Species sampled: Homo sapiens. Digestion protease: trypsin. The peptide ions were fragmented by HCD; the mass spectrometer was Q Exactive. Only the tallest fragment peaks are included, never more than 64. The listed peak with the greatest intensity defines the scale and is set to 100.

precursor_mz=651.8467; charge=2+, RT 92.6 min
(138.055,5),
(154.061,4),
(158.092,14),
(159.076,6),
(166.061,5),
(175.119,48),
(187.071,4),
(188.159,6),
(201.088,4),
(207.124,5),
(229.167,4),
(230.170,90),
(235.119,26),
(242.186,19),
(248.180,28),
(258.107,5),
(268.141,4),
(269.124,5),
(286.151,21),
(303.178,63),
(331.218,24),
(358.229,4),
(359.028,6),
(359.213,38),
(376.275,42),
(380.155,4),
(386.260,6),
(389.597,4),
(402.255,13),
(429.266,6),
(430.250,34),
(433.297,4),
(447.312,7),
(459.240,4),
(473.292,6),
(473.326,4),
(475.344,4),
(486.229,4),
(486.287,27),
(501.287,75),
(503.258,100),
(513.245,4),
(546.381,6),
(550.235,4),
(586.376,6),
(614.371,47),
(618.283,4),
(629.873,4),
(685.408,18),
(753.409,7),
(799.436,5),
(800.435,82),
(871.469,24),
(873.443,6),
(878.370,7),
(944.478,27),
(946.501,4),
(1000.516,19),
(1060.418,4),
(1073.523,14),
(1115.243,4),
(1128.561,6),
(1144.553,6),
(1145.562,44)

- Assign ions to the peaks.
  158.092 y1-NH3 | 159.076 internal AD-CO | 175.119 y1 | 187.071 internal AD | 201.088 internal AE | 230.170 tag ion | 258.107 internal EQ | 286.151 y2-NH3 | 303.178 y2 | 331.218 a1 | 359.213 b1 | 402.255 a2 | 430.250 b2 | 473.292 a3 | 486.229 y4-NH3 | 501.287 b3 | 503.258 y4 | 586.376 a4 | 614.371 b4 | 618.283 y5 | 685.408 b5 | 800.435 b6 | 871.469 b7 | 873.443 y8 | 944.478 y9 | 1000.516 b8

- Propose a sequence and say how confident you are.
  (tmt)-EAAIADAEQR [0.99]

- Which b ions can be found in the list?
  b1, b2, b3, b4, b5, b6, b7 and b8.

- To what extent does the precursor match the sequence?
  We calculate m/z 651.8462, so the error is +0.8 ppm.

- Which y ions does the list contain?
  y1, y2, y4, y5, y8 and y9.

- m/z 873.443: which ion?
  The peak at m/z 873.443 is y8: the last 8 residues (AIADAEQR), charge 1+.